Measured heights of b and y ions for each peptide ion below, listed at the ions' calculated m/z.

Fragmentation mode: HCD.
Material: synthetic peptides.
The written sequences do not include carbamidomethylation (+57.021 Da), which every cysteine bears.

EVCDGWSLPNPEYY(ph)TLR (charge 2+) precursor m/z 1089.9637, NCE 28
175.119 3 y1
288.203 1 y2
389.149 1 b3
389.251 3 y3
561.197 4 b5
616.771 1 y9++
632.280 4 y4
747.277 6 b6
795.344 5 y5
834.309 5 b7
947.393 3 b8
1021.439 24 y7
1135.482 6 y8
1232.535 100 y9
1345.619 12 y10
1432.651 23 y11
1618.730 2 y12
1675.752 2 y13
1790.779 2 y14

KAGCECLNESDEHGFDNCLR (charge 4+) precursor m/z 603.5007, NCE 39
175.119 78 y1
200.139 8 b2
257.161 5 b3
273.621 6 b5++
288.203 26 y2
417.191 18 b4
448.234 8 y3
509.730 35 y8++
546.234 31 b5
562.277 49 y4
574.251 8 y9++
631.765 5 y10++
675.281 14 y11++
677.304 26 y5
706.265 35 b6
739.802 6 y12++
796.823 7 y13++
819.349 5 b7
824.372 19 y6
881.393 100 y7
933.392 4 b8
1018.452 20 y8
1147.495 4 y9

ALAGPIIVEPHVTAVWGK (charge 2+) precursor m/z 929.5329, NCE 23
147.113 5 y1
185.128 6 b2
204.134 18 y2
256.166 2 b3
313.187 10 b4
390.214 32 y3
410.240 9 b5
489.282 11 y4
523.324 43 b6
560.319 7 y5
636.408 52 b7
661.367 15 y6
668.375 6 y12++
734.930 2 b15++
735.476 32 b8
760.435 2 y7
773.443 92 y14++
801.954 91 y15++
827.969 7 b16++
837.472 100 y16++
856.480 5 b17++
864.519 38 b9
894.014 8 y17++
897.494 7 y8
994.547 94 y9
1123.589 62 y10
1197.699 10 b12
1222.658 93 y11
1335.742 38 y12
1369.784 7 b14
1448.826 6 y13
1468.852 16 b15
1545.879 10 y14
1602.900 2 y15
1654.932 2 b16

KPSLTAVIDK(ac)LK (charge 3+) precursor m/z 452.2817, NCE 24
147.113 2 y1
226.155 1 b2
260.197 4 y2
273.168 1 y4++
299.682 1 b6++
329.710 26 y5++
349.216 3 b7++
379.245 6 y6++
426.271 4 b4
430.302 12 y3
527.319 10 b5
545.329 84 y4
598.356 100 b6
658.413 98 y5
697.424 65 b7
757.482 12 y6
810.508 1 b8
828.519 3 y7

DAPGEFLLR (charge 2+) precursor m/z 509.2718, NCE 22
187.071 4 b2
284.124 1 b3
416.240 100 y7++
548.355 2 y4
734.420 2 y6
831.472 5 y7

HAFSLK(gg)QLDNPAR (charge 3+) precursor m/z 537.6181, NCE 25
172.108 1 y3++
175.119 11 y1
209.103 37 b2
246.156 3 y2
343.209 38 y3
356.172 10 b3
399.716 32 b6++
407.214 10 y7++
443.204 10 b4
457.252 53 y4
463.746 26 b7++
520.288 20 b8++
528.283 27 y8++
556.288 44 b5
572.279 100 y5
577.801 10 b9++
584.825 4 y9++
628.341 5 y10++
634.823 5 b10++
683.349 3 b11++
685.363 90 y6
701.875 13 y11++
737.394 6 y12++
798.426 14 b6
813.421 63 y7
926.484 4 b7
1055.559 2 y8

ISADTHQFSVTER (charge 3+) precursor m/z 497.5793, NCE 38
175.119 39 y1
201.123 15 b2
304.162 6 y2
405.209 17 y3
502.251 37 y8++
504.278 13 y4
543.764 2 b10++
552.775 14 y9++
591.310 44 y5
610.289 8 y10++
645.807 8 y11++
658.810 1 b12++
689.323 21 y12++
738.378 93 y6
866.437 100 y7
1003.496 25 y8
1104.543 4 y9
1219.570 4 y10

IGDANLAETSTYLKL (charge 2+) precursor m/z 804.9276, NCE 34
132.102 1 y1
171.113 21 b2
260.197 100 y2
286.140 99 b3
357.177 22 b4
373.281 31 y3
471.220 44 b5
536.344 22 y4
584.304 18 b6
637.392 13 y5
655.341 5 b7
724.424 15 y6
784.384 4 b8
825.472 28 y7
885.431 2 b9
954.514 30 y8
1025.551 76 y9
1138.635 21 y10
1252.678 18 y11
1323.715 6 y12
1438.742 5 y13
1477.753 2 b14
1495.764 14 y14

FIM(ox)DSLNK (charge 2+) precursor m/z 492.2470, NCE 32
147.113 9 y1
261.156 48 y2
362.171 3 y6++
374.240 8 y3
408.195 5 b3
418.713 17 y7++
461.272 25 y4
523.222 2 b4
576.299 29 y5
610.254 2 b5
723.338 100 b6
836.418 15 y7